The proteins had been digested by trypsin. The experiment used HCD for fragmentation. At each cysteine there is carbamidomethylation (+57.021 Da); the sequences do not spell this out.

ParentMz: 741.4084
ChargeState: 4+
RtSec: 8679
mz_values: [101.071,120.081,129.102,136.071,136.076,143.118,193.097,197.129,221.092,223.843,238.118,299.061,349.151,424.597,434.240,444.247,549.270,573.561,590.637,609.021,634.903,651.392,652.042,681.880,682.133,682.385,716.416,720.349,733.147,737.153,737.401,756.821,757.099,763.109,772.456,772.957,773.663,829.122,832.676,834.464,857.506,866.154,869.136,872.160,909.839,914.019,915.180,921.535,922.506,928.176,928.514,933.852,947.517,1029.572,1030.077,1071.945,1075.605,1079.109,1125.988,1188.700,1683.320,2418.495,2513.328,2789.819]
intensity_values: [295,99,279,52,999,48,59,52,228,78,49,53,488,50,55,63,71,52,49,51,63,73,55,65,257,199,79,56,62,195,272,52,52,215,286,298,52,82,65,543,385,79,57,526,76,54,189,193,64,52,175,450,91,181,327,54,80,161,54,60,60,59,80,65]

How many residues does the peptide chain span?
Residue count: 26.

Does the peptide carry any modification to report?
No, nothing to report.

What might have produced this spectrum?
YGQLSEKVSEQGLIEILKKVSQQTEK - near certain

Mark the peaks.
136.076 → Imm-Y
834.464 → y22^3+
872.160 → y23^3+
349.151 → b3
933.852 → y25^3+
857.506 → y15^2+
1030.077 → y18^2+ M+1
772.957 → y13^2+ M+1
101.071 → Imm-Q
772.456 → y13^2+
129.102 → y1-18
737.401 → prec-17^4+ M+1
221.092 → b2
737.153 → prec-17^4+
921.535 → y16^2+
1029.572 → y18^2+
1079.109 → y19^2+
947.517 → y8
1075.605 → y9
651.392 → y11^2+
549.270 → b5
444.247 → int(SEKV)
1188.700 → y10
193.097 → a2
720.349 → y6

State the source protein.
Programmed cell death protein 5 (PDCD5, O14737), residues 80 to 105.

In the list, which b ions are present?
b2, b3 and b5.